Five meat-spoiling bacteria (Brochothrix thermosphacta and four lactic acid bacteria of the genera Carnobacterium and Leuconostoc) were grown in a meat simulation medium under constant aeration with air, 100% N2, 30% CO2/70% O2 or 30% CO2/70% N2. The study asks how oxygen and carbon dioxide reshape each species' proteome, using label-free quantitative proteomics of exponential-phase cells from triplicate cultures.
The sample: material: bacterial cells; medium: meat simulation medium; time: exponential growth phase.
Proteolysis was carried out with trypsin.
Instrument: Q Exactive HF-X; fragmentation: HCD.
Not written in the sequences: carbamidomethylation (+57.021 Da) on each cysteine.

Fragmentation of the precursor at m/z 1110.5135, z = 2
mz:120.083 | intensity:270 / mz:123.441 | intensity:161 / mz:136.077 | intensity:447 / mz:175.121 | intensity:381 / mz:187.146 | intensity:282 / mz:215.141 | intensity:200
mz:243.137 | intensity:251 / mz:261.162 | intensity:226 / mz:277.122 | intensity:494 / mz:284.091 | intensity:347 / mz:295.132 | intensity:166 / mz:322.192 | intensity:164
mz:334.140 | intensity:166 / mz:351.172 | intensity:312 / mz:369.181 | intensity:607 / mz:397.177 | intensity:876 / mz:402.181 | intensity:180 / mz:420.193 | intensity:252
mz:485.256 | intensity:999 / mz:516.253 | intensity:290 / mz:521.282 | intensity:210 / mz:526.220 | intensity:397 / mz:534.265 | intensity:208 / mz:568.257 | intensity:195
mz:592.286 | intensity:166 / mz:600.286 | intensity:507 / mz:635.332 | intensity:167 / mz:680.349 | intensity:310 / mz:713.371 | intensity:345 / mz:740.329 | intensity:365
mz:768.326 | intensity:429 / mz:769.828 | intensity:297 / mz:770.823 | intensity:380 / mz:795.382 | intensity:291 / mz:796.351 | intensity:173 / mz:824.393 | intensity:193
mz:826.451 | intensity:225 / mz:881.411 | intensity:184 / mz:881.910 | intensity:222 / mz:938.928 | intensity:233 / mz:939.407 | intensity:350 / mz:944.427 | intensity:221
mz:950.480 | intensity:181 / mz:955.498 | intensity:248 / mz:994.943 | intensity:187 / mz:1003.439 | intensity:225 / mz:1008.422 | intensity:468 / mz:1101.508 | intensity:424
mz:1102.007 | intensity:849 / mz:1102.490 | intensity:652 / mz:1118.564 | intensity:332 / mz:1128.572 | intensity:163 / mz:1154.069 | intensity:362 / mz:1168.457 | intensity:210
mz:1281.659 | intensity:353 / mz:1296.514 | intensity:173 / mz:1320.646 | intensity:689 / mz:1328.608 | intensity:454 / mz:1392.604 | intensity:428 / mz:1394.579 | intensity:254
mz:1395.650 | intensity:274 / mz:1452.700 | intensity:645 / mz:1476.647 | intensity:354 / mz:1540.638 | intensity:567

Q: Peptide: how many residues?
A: Residues: 18.

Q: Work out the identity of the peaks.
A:
imm. F	120.083
imm. Y	136.077
y1	175.121
a2	187.146
b2	215.141
y2	322.192
y3	485.256
y4	600.286
y5	713.371
a7	740.329
b7	768.326
y12 2+	795.382
y6	826.451
y14 2+	881.411
y14 2+ isotope	881.910
y15 2+	938.928
y7	955.498
y16-NH3 2+	994.943
y16 2+	1003.439
prec-H2O 2+	1101.508
prec-NH3 2+	1102.007
y8	1118.564
b12	1394.579
y11	1452.700

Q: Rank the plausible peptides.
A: TLEDDGHGNYYEIIDYFR
Estimated probability: 99%